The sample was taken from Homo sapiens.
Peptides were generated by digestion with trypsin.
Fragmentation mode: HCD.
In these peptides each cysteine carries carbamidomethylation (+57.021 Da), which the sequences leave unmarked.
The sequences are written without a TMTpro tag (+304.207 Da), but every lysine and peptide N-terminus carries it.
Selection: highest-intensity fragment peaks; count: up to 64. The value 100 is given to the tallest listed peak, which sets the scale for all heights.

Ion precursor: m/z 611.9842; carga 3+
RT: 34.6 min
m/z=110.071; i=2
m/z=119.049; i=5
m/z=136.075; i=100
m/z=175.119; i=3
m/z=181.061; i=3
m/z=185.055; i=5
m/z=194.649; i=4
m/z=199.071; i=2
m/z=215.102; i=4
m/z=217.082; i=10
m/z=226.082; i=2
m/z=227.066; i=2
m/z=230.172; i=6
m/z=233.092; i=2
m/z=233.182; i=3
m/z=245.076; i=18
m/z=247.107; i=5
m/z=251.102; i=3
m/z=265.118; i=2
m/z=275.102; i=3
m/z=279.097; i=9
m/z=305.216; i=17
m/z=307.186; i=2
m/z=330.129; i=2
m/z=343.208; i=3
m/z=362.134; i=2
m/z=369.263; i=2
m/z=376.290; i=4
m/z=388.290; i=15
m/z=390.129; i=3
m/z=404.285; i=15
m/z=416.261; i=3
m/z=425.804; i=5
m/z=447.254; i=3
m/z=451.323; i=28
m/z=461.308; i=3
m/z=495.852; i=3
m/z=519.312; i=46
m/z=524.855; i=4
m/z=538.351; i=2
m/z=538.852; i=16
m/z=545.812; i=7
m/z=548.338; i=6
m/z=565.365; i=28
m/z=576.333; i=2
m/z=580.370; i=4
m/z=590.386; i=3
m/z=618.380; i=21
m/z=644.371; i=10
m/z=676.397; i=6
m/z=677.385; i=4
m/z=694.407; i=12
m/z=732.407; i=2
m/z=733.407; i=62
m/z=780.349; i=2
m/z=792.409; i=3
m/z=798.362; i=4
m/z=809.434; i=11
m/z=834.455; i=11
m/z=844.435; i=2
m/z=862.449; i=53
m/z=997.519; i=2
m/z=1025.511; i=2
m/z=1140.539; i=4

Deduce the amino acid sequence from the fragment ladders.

A precursor at m/z 611.9842 with charge 3+ means a neutral mass of 1832.931 Da.

y ladder, starting at 19.018 for water plus a proton, read from the C-terminus:
y1 451.323: +432.305 = K(+304.21)
y2 565.365: +114.042 = N
y3 694.407: +129.042 = E
y4 809.434: +115.027 = D
From the final y ion to the full peptide (MH+): 1024.50 = a stretch that the mass alone does not identify

The b-ion series, read from the N-terminus, with a start of 1.007 (one proton):
b1 404.285: +403.278 = V with the terminal +304.21
b2 519.312: +115.027 = D
b3 618.380: +99.068 = V
b4 733.407: +115.027 = D
b5 862.449: +129.042 = E
b6 1025.511: +163.062 = Y
b7 1140.539: +115.028 = D
Gap from the last b ion to MH+ - H2O: 675.39 = a stretch that the mass alone does not identify

The peptide comes out as VDVDEYDENK, calculated mass 1832.929 Da.

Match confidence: firm
Identified fragments: 136.075 (Imm-Y), 215.102 (internal DV), 217.082 (internal DE-CO), 227.066 (internal DE-H2O), 245.076 (internal DE), 251.102 (internal YD-CO), 279.097 (internal YD), 305.216 (whole tag), 330.129 (internal DVD), 376.290 (a(1)), 404.285 (b(1)), 451.323 (y(1)), 519.312 (b(2)), 548.338 (y(2)-NH3), 565.365 (y(2)), 590.386 (a(3)), 618.380 (b(3)), 676.397 (y(3)-H2O), 677.385 (y(3)-NH3), 694.407 (y(3)), 733.407 (b(4)), 792.409 (y(4)-NH3), 809.434 (y(4)), 834.455 (a(5)), 844.435 (b(5)-H2O), 862.449 (b(5)), 997.519 (a(6)), 1025.511 (b(6)), 1140.539 (b(7))